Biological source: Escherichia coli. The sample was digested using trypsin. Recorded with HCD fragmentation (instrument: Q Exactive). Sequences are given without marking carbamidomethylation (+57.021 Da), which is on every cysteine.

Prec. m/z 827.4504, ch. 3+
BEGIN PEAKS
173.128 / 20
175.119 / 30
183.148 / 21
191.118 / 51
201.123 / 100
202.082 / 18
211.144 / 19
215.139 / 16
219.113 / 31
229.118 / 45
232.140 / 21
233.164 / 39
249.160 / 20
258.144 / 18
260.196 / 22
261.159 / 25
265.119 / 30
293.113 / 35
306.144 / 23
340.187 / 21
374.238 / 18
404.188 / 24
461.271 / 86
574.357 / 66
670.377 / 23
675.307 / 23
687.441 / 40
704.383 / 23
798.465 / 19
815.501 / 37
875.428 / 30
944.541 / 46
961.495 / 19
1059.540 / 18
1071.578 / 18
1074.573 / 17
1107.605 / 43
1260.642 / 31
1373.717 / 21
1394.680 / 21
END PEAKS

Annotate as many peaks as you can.
| m/z | ion |
|---|---|
| 173.128 | int. SL-CO |
| 191.118 | a2 |
| 201.123 | int. SL |
| 202.082 | int. SN |
| 219.113 | b2 |
| 229.118 | int. LD |
| 258.144 | int. KE |
| 260.196 | y2 |
| 265.119 | int. YE-CO |
| 293.113 | int. YE |
| 306.144 | b3 |
| 374.238 | y3 |
| 461.271 | y4 |
| 574.357 | y5 |
| 687.441 | y6 |
| 798.465 | y7-NH3 |
| 815.501 | y7 |
| 944.541 | y8 |
| 961.495 | b9 |
| 1074.573 | b10 |
| 1107.605 | y9 |
| 1260.642 | b12 |
| 1373.717 | b13 |

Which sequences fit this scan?
AFSLDGLKELDALYEQLLSNLK
Confidence in the match: firm, 99%

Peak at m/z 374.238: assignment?
m/z 374.238 represents y3, namely the last 3 residues (NLK), charge 1+.

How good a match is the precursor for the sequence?
The m/z calculates to 827.4476, so the error is +3.4 ppm.